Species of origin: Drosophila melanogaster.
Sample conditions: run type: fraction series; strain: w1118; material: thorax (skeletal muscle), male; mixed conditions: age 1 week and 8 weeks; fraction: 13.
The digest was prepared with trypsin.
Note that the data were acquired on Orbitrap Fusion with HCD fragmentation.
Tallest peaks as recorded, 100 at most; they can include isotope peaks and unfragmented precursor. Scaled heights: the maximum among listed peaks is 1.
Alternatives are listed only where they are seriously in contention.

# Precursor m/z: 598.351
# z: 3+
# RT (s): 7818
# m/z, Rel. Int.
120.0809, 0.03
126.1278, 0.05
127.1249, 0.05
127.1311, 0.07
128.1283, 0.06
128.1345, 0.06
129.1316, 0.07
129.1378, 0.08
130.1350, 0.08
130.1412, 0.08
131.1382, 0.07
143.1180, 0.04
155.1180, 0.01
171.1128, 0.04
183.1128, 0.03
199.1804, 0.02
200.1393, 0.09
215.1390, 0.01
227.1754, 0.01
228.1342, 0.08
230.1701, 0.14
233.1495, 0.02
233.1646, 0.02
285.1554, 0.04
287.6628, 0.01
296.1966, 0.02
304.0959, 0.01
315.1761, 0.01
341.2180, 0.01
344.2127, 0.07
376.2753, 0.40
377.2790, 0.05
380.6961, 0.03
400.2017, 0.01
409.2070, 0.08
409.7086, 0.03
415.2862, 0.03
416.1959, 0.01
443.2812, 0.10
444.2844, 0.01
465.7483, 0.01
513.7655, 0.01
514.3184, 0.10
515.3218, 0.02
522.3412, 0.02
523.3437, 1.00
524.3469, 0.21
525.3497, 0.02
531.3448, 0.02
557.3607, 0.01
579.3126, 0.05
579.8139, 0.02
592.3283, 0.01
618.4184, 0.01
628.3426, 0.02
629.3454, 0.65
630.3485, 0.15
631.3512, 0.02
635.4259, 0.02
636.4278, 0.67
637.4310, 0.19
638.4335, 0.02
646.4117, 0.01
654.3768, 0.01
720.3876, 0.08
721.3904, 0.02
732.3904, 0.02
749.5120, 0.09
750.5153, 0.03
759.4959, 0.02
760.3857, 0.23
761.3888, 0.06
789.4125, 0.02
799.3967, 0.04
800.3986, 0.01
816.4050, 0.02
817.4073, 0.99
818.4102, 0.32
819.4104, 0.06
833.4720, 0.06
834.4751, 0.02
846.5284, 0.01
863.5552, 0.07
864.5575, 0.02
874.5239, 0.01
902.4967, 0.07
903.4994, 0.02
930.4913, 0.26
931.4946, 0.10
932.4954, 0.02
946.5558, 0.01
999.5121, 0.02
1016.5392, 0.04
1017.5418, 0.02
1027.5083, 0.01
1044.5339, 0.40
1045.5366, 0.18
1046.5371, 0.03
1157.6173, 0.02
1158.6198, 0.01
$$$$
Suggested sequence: [TMT6plex]-NVADMGLNILFK[TMT6plex]
Reliability: 99%
Close rivals: none
Modifications: a TMT 6/10/11-plex tag on the N-terminus and a TMT 6/10/11-plex tag on K12
Theoretical neutral mass: 1792.0323 Da
Source protein: Exportin-1 (emb, Q9TVM2)
Taxon: Drosophila melanogaster
Precursor neutral mass: 1792.031 Da
Assigned peaks: 120.08: immonium F, 126.13: tag reporter, 127.12: tag reporter, 127.13: tag reporter, 128.13: tag reporter, 128.13: tag reporter, 129.13: tag reporter, 129.14: tag reporter, 130.14: tag reporter, 130.14: tag reporter, 131.14: tag reporter, 143.12: int. VA-CO, 171.11: int. VA, 199.18: int. IL-CO, 200.14: int. LN-CO, 227.18: int. IL, 228.13: int. LN, 230.17: whole tag, 285.16: int. GLN, 304.10: int. DMG, 341.22: int. LNI, 344.21: b1+, 376.28: y1+, 377.28: y1+ isotope, 415.29: a2+, 416.20: int. MGLN, 443.28: b2+, 444.28: b2+ isotope, 514.32: b3+, 515.32: b3+ isotope, 523.34: y2+, 524.35: y2+ isotope, 525.35: y2+ 2nd isotope, 618.42: y3-H2O+, 629.35: b4+, 630.35: b4+ isotope, 631.35: b4+ 2nd isotope, 636.43: y3+, 637.43: y3+ isotope, 638.43: y3+ 2nd isotope, 732.39: a5+, 749.51: y4+, 750.52: y4+ isotope, 760.39: b5+, 761.39: b5+ isotope, 789.41: a6+, 799.40: b6-H2O+, 800.40: b6-H2O+ isotope, 817.41: b6+, 818.41: b6+ isotope, 819.41: b6+ 2nd isotope, 846.53: y5-NH3+, 863.56: y5+, 864.56: y5+ isotope, 902.50: a7+, 903.50: a7+ isotope, 930.49: b7+, 931.49: b7+ isotope, 932.50: b7+ 2nd isotope, 1016.54: a8+, 1017.54: a8+ isotope, 1027.51: b8-NH3+, 1044.53: b8+, 1045.54: b8+ isotope, 1046.54: b8+ 2nd isotope, 1157.62: b9+, 1158.62: b9+ isotope